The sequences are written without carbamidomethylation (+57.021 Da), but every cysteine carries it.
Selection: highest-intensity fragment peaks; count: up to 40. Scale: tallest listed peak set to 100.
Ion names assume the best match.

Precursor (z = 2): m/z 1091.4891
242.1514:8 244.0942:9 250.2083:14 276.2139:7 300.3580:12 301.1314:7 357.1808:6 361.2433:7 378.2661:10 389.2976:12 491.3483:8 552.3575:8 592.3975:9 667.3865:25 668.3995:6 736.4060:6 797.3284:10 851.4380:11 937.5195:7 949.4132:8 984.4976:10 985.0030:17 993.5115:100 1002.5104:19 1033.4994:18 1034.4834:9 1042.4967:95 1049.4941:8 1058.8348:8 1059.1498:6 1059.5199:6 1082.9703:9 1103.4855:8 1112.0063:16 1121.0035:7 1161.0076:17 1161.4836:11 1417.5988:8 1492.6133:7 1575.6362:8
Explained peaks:
y2: 250.2083
y3: 378.2661
y4: 491.3483
y5: 592.3975
y8: 937.5195
b2: 276.2139
b3: 389.2976
b4: 552.3575
b5: 667.3865
b7: 949.4132
y3-NH3: 361.2433
y12-H3PO4: 1417.5988
b6-H3PO4: 736.4060
b7-H3PO4: 851.4380
b12-H3PO4: 1492.6133
b13-H3PO4(2+): 797.3284
prec-H3PO4(2+): 1042.4967
prec-NH3(2+): 1082.9703
LQ internal: 242.1514
Leading candidate: R[Label:13C(6)]IIYDS[Phospho]DS[Phospho]ESEETLQVK[Label:2H(4)] (90%); else R[Label:13C(6)]IIYDS[Phospho]DSES[Phospho]EETLQVK[Label:2H(4)] (10%)
Positional isomers that this scan does not fully resolve.
Mods: a heavy SILAC label on R1, phosphorylation on S6, phosphorylation on S8 and a SILAC label on K17; Explained intensity: 47%; Bonds covered: 10 of 16; Protein: Replication factor C subunit 1 (RFC1, P35251); Measured neutral mass: 2180.964 Da

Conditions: This sample is of Homo sapiens origin. Sample details: strain: Jurkat (CD22BBz CAR clone) co-incubated with NALM6; material: cells; time: 15 min co-incubation; extract: phosphopeptides (TiO2 and Fe-NTA enrichment); fraction: high pH fraction 6. Digestion: trypsin. Instrument: Q Exactive HF-X; fragmentation: HCD.